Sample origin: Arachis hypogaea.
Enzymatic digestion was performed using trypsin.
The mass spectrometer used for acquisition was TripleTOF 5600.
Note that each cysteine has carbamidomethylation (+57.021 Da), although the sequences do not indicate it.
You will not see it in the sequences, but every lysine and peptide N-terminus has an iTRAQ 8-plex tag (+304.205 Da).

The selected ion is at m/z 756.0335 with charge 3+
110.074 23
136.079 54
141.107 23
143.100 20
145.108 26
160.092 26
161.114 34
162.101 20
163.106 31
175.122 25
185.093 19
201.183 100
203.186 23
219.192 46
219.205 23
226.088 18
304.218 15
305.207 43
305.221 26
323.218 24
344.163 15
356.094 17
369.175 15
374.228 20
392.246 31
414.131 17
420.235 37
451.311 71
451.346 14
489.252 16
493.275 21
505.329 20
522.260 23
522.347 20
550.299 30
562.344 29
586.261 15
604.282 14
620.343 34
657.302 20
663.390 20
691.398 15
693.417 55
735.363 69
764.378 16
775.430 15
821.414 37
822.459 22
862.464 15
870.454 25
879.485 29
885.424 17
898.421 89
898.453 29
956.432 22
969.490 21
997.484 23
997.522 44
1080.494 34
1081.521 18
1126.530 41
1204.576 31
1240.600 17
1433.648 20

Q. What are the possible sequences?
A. {"SLDDYVENM(ox)GENQK": 0.99}

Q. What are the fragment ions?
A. 392.246 = b1, 451.311 = y1, 505.329 = b2, 562.344 = y2-NH3, 693.417 = y3, 822.459 = y4, 862.464 = y5-NH3, 870.454 = a5, 879.485 = y5, 898.453 = b5, 997.522 = b6, 1240.600 = b8